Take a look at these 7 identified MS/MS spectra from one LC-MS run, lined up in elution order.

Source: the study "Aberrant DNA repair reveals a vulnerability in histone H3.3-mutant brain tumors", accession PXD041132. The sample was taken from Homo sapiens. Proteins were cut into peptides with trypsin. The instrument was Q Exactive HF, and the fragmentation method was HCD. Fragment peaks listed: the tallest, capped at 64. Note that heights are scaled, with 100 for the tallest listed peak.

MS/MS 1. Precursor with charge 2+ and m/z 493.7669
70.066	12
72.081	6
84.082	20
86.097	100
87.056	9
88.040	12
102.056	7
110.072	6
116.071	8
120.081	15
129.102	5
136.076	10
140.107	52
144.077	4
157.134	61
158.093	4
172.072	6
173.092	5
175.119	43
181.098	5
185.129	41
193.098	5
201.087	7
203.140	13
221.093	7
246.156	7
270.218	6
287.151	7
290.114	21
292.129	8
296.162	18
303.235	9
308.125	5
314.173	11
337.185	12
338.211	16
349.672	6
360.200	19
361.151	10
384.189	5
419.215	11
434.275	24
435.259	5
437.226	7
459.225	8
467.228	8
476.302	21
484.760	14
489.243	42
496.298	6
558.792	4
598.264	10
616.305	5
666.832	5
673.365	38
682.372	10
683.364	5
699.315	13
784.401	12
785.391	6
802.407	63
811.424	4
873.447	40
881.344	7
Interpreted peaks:
m/z 175.119: y1
m/z 246.156: y2
m/z 360.200: y3
m/z 489.243: y4
m/z 673.365: y5
m/z 337.185: y5 2+
m/z 802.407: y6
m/z 873.447: y7
m/z 437.226: y7 2+
m/z 185.129: b2
m/z 314.173: b3
m/z 158.093: y1-NH3
m/z 784.401: y6-H2O
m/z 296.162: b3-H2O
m/z 157.134: a2
m/z 484.760: precursor-H2O 2+
m/z 173.092: internal AE-CO
m/z 201.087: internal AE
m/z 86.097: immonium L/I
m/z 87.056: immonium N
m/z 102.056: immonium E
Best match: LAEK(+56.03)ENAR (high, 90%)
Modified residues: propionylation on K4
Matched intensity: 57%
Cleavages seen: 7 of 7

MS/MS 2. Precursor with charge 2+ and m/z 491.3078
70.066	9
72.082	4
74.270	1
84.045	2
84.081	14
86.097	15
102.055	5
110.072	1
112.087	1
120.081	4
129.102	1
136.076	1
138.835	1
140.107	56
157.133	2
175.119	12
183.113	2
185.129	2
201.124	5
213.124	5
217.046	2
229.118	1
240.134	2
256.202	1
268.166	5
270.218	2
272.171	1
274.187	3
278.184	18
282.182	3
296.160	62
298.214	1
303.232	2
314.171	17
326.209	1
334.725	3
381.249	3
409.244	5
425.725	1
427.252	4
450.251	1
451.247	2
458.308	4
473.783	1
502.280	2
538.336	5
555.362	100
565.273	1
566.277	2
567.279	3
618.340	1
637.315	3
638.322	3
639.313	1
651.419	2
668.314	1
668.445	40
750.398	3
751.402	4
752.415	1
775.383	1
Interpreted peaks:
m/z 175.119: y1
m/z 274.187: y2
m/z 458.308: y3
m/z 555.362: y4
m/z 278.184: y4 2+
m/z 668.445: y5
m/z 334.725: y5 2+
m/z 314.171: b2
m/z 427.252: b3
m/z 538.336: y4-NH3
m/z 651.419: y5-NH3
m/z 296.160: b2-H2O
m/z 409.244: b3-H2O
m/z 102.055: a1
m/z 270.218: internal K(+56.03)L-CO
m/z 282.182: internal PK(+56.03)
m/z 298.214: internal K(+56.03)L
m/z 381.249: internal PK(+56.03)V
m/z 70.066: immonium P
m/z 72.082: immonium V
m/z 84.045: immonium E-H2O
m/z 86.097: immonium L/I
m/z 112.087: immonium R-NH3
Best match: EK(+56.03)LPK(+56.03)VR (high, 90%)
Modified residues: propionylation on K2 and propionylation on K5
Matched intensity: 69%
Cleavages seen: 5 of 6

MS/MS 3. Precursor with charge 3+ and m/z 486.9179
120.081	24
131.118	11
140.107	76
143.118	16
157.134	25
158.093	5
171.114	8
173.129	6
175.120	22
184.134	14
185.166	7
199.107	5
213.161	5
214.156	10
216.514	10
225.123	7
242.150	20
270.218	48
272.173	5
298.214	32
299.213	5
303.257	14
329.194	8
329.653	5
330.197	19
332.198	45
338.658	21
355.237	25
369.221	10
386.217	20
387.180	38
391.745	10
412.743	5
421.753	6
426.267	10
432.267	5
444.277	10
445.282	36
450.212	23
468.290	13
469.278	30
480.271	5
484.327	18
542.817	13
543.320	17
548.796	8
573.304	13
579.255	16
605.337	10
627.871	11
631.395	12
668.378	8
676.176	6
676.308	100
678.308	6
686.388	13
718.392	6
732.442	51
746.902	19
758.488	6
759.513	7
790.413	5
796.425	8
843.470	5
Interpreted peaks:
m/z 175.120: y1
m/z 450.212: y4
m/z 579.255: y5
m/z 676.308: y6
m/z 338.658: y6 2+
m/z 387.180: y7 2+
m/z 332.198: b2
m/z 445.282: b3
m/z 686.388: b6
m/z 548.796: b10 2+
m/z 158.093: y1-NH3
m/z 329.653: y6-H2O 2+
m/z 668.378: b6-H2O
m/z 120.081: immonium F
Best match: FK(+56.03)IPGSPPESMGR (high, 90%)
Modified residues: propionylation on K2
Matched intensity: 34%
Cleavages seen: 8 of 12

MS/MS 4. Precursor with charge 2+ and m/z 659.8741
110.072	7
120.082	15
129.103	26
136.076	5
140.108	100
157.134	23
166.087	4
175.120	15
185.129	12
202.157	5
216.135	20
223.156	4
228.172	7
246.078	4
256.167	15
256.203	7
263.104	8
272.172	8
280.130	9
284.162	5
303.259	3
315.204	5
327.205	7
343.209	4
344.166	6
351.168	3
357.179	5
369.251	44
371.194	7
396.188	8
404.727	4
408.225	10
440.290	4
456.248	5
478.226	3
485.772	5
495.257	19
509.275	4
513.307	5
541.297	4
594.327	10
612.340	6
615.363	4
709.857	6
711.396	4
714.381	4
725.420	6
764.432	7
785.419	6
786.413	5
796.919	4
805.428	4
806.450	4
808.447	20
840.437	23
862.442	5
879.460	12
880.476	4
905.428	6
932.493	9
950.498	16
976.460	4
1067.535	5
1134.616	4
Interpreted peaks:
m/z 166.087: y1
m/z 280.130: y2
m/z 408.225: y3
m/z 495.257: y4
m/z 594.327: y5
m/z 764.432: y7
m/z 879.460: y8
m/z 950.498: y9
m/z 1134.616: y10
m/z 185.129: b2
m/z 369.251: b3
m/z 440.290: b4
m/z 612.340: b6
m/z 725.420: b7
m/z 263.104: y2-NH3
m/z 478.226: y4-NH3
m/z 862.442: y8-NH3
m/z 932.493: y9-H2O
m/z 157.134: a2
m/z 315.204: internal VSK
m/z 327.205: internal AK(+56.03)A
m/z 357.179: internal ADGI
m/z 371.194: internal K(+56.03)AD
m/z 120.082: immonium F
Best match: LAK(+56.03)ADGIVSKNF (high, 90%)
Modified residues: propionylation on K3
Matched intensity: 40%
Cleavages seen: 10 of 11

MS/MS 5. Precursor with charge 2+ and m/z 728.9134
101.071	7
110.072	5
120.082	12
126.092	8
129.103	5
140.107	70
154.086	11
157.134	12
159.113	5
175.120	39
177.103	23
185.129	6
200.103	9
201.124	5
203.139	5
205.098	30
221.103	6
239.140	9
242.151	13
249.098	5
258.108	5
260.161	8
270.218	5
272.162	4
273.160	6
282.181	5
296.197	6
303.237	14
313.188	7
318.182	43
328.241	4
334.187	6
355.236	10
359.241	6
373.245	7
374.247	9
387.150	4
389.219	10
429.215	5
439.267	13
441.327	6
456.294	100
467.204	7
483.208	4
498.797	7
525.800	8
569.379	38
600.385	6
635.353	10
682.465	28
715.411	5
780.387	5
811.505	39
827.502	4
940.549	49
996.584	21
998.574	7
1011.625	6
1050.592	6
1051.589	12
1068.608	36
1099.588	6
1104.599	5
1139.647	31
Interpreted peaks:
m/z 175.120: y1
m/z 359.241: y2
m/z 456.294: y3
m/z 569.379: y4
m/z 682.465: y5
m/z 811.505: y6
m/z 940.549: y7
m/z 1068.608: y8
m/z 1139.647: y9
m/z 205.098: b2
m/z 318.182: b3
m/z 389.219: b4
m/z 439.267: y3-NH3
m/z 1050.592: y8-H2O
m/z 1051.589: y8-NH3
m/z 525.800: y8-H2O 2+
m/z 177.103: a2
m/z 157.134: internal LA-CO
m/z 185.129: internal LA
m/z 200.103: internal AQ
m/z 258.108: internal QE
m/z 282.181: internal PK(+56.03)
m/z 313.188: internal LAQ
m/z 387.150: internal QEE
m/z 101.071: immonium Q
m/z 120.082: immonium F
Best match: GFLAQEELLPK(+56.03)R (high, 90%)
Modified residues: propionylation on K11
Matched intensity: 64%
Cleavages seen: 10 of 11

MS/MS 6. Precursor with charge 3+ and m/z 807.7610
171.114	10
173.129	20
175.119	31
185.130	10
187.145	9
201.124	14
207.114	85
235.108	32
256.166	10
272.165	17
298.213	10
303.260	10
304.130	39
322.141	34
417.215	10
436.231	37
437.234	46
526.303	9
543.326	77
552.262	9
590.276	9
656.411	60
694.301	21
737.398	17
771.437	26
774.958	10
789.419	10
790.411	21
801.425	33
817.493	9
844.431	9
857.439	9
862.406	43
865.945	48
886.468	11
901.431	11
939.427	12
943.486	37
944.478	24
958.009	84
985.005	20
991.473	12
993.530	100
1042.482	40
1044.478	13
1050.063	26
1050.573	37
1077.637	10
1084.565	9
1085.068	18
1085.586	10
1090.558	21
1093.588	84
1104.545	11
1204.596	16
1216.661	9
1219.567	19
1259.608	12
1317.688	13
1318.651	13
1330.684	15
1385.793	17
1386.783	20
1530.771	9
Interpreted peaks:
m/z 175.119: y1
m/z 543.326: y5
m/z 272.165: y5 2+
m/z 656.411: y6
m/z 771.437: y7
m/z 886.468: y8
m/z 943.486: y9
m/z 1090.558: y10
m/z 1204.596: y11
m/z 1317.688: y12
m/z 737.398: y13 2+
m/z 801.425: y14 2+
m/z 865.945: y15 2+
m/z 958.009: y16 2+
m/z 993.530: y17 2+
m/z 1050.063: y18 2+
m/z 1093.588: y19 2+
m/z 235.108: b2
m/z 322.141: b3
m/z 1216.661: b10
m/z 526.303: y5-NH3
m/z 857.439: y15-NH3 2+
m/z 985.005: y17-NH3 2+
m/z 1084.565: y19-H2O 2+
m/z 1085.068: y19-NH3 2+
m/z 304.130: b3-H2O
m/z 417.215: b4-H2O
m/z 1085.586: b9-H2O
m/z 207.114: a2
m/z 173.129: internal SL-CO
m/z 185.130: internal LA
m/z 201.124: internal SL
m/z 256.166: internal AK(+56.03)
m/z 1050.573: y18 2+ iso1
Best match: AYSLAK(+56.03)EQRLNFGDDIPSALR with an M+1 precursor (high, 90%)
Modified residues: propionylation on K6
Matched intensity: 68%
Cleavages seen: 16 of 20

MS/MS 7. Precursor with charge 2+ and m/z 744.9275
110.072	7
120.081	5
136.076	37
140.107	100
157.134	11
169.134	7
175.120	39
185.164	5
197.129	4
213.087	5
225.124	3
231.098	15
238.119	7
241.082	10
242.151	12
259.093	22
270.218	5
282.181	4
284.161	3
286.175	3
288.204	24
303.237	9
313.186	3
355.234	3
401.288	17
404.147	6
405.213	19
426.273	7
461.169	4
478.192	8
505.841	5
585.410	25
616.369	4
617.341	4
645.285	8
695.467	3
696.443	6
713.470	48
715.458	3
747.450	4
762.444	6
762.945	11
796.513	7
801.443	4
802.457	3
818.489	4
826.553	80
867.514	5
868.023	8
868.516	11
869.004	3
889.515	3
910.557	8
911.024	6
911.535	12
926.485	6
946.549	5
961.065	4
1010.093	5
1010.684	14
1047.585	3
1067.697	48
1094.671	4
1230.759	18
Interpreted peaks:
m/z 175.120: y1
m/z 288.204: y2
m/z 401.288: y3
m/z 585.410: y4
m/z 713.470: y5
m/z 826.553: y6
m/z 1010.684: y7
m/z 505.841: y7 2+
m/z 1067.697: y8
m/z 1230.759: y9
m/z 259.093: b2
m/z 696.443: y5-NH3
m/z 241.082: b2-H2O
m/z 404.147: b3-H2O
m/z 461.169: b4-H2O
m/z 645.285: b5-H2O
m/z 231.098: a2
m/z 242.151: internal GK(+56.03)
m/z 313.186: internal QK(+56.03)
m/z 355.234: internal GK(+56.03)L
m/z 405.213: internal YGK(+56.03)
m/z 426.273: internal K(+56.03)LQ
m/z 136.076: immonium Y
Best match: EEYGK(+56.03)LQK(+56.03)ILR (high, 90%)
Modified residues: propionylation on K5 and propionylation on K8
Matched intensity: 59%
Cleavages seen: 9 of 10